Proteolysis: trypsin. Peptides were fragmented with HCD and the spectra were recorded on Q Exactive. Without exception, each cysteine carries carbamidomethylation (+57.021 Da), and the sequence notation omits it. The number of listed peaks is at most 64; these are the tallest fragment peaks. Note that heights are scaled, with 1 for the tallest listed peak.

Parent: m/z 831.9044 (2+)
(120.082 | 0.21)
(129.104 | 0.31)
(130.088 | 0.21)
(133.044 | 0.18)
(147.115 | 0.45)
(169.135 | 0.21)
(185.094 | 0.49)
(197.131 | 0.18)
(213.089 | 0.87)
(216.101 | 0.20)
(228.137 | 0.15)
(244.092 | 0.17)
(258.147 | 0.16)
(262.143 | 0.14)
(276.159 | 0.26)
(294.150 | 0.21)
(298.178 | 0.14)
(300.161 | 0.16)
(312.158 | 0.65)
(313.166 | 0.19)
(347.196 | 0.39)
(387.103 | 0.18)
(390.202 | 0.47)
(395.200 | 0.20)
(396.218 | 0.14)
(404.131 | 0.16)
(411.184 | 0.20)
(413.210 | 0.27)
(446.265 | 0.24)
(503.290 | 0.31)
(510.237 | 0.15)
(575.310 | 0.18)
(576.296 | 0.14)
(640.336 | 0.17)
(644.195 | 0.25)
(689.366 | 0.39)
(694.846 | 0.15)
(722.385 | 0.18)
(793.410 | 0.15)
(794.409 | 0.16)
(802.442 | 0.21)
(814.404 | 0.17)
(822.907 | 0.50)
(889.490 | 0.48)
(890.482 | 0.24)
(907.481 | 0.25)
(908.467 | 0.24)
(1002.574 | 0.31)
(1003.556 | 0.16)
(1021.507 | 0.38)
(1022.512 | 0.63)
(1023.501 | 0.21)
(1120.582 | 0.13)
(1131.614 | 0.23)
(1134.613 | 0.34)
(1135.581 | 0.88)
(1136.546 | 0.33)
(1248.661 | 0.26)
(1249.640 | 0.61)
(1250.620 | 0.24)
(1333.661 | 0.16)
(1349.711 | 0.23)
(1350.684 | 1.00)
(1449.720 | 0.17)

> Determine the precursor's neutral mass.
The calculation (m/z − 1.00728) × 2 returns 1661.794 Da.

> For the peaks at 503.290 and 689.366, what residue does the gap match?
For a gap of 186.076, the match is tryptophan (W), with residue mass 186.079.

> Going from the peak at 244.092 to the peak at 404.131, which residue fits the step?
The gap comes to 160.039. The residue that fits is cysteine (C) with carbamidomethylation, residue mass 160.031.

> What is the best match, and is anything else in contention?
QDCQELSLWINEK
Confidence: confident

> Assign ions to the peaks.
147.115 is y1 | 276.159 is y2 | 390.202 is y3 | 503.290 is y4 | 689.366 is y5 | 802.442 is y6 | 889.490 is y7 | 1002.574 is y8 | 1131.614 is y9 | 244.092 is b2 | 404.131 is b3 | 129.104 is y1-H2O | 130.088 is y1-NH3 | 258.147 is y2-H2O | 387.103 is b3-NH3 | 644.195 is b5-NH3 | 216.101 is a2 | 822.907 is parent-H2O++ | 133.044 is immonium C(cam)